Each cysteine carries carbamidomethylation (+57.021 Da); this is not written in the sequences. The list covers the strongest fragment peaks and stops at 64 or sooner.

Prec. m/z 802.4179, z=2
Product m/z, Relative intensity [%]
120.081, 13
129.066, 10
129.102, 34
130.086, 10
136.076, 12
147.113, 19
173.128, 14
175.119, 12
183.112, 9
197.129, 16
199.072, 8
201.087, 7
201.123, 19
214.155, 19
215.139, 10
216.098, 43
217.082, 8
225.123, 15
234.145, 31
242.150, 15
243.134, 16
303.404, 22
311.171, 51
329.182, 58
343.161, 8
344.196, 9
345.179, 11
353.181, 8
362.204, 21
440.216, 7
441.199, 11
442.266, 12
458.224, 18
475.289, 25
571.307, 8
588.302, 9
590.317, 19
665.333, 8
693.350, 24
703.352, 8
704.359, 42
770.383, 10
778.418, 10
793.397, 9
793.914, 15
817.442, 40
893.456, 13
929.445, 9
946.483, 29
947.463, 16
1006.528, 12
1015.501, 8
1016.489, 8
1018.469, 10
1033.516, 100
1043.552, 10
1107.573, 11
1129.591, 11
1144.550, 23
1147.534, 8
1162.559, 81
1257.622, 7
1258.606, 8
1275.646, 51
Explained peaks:
* 147.11 = y1
* 234.15 = y2
* 362.20 = y3
* 475.29 = y4
* 590.32 = y5
* 704.36 = y6
* 817.44 = y7
* 946.48 = y8
* 1033.52 = y9
* 1162.56 = y10
* 1275.65 = y11
* 201.12 = b2
* 329.18 = b3
* 442.27 = b4
* 571.31 = b5
* 129.10 = y1-H2O
* 130.09 = y1-NH3
* 344.20 = y3-H2O
* 345.18 = y3-NH3
* 1015.50 = y9-H2O
* 1016.49 = y9-NH3
* 1144.55 = y10-H2O
* 1257.62 = y11-H2O
* 1258.61 = y11-NH3
* 693.35 = y12-H2O(2+)
* 183.11 = b2-H2O
* 311.17 = b3-H2O
* 173.13 = a2
* 199.07 = int. ES-H2O
* 214.16 = int. QL-CO
* 215.14 = int. LE-CO
* 216.10 = int. SQ
* 217.08 = int. ES
* 225.12 = int. LE-H2O
* 242.15 = int. QL
* 243.13 = int. LE
* 343.16 = int. LND
* 458.22 = int. SQLE
Proposed peptides: {"ISQLESELNDLQSK": "fairly confident"}
Mods: none
Mass error: +7.0 ppm
Explained intensity: 76%
Backbone bonds with an ion: 12 of 13
Measured neutral mass: 1602.821 Da

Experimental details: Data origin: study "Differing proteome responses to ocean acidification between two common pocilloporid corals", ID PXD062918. Species sampled: Stylophora pistillata. The study asks how two pocilloporid corals, Stylophora pistillata and Pocillopora damicornis, adjust their proteomes to ocean acidification. Colonies were kept for about two months in seawater at control (~480 ppm), moderate (~940 ppm) or high (~2800 ppm) pCO2, and whole-body tissue was analysed by label-free quantitative proteomics with three or more replicates per species and treatment. Conditions of this sample: material: whole body tissue; treatment: seawater pCO2 ~480 ppm (control); time: 62 days; medium: seawater at 28 C; method: Q Exactive HF, label-free. Peptides were produced with trypsin as the protease. For these spectra the fragmentation method was HCD.